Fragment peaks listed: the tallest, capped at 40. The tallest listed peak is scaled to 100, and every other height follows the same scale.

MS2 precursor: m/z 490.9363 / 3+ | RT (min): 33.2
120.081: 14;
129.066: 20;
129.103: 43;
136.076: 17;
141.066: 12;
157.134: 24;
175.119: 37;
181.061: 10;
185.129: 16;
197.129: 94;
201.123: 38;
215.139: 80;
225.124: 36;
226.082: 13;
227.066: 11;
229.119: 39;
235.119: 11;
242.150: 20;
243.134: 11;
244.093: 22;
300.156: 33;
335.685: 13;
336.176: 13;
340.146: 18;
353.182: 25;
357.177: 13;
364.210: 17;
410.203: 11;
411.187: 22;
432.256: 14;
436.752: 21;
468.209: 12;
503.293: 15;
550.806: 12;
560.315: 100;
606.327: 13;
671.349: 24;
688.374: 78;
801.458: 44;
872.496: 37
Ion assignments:
- 175.119: y1 +R
- 432.256: y3 +KE
- 503.293: y4 +A
- 560.315: y5 +G
- 688.374: y6 +Q
- 801.458: y7 +L
- 872.496: y8 +A
- 436.752: y8++
- 550.806: y10++ +DL
- 243.134: b2 +EL
- 671.349: y6-NH3
- 335.685: y6-H2O++
- 336.176: y6-NH3++
- 606.327: y11-NH3++
- 225.124: b2-H2O
- 353.182: b3-H2O
- 468.209: b4-H2O
- 215.139: a2
- 129.066: int GA
- 157.134: int LA-CO
- 185.129: int LA
- 201.123: int DL-CO
- 229.119: int DL
- 242.150: int LQ
- 244.093: int QD
- 300.156: int DLA
- 357.177: int LQD
Leading candidate: ELQDLALQGAKER [near certain, 99%]
Formula: C62H107N19O22
Bonds covered: 9 of 12
Protein match: Chromogranin-A (CHGA, P10645)
Location: 78-90
Protein's organism: Homo sapiens
Observed mass: 1469.787 Da

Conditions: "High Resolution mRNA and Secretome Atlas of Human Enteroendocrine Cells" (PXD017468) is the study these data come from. Sample from Homo sapiens. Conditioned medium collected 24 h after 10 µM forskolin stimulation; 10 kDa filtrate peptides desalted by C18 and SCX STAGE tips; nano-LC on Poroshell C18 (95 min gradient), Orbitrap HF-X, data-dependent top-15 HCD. Experimental condition: material: organoid conditioned medium; treatment: forskolin; dose: 10 µM; time: 24 h secretion after 5 days differentiation; extract: 10 kDa filtrate, endogenous peptides. Peptides were generated by digestion with trypsin. Acquired with HCD fragmentation.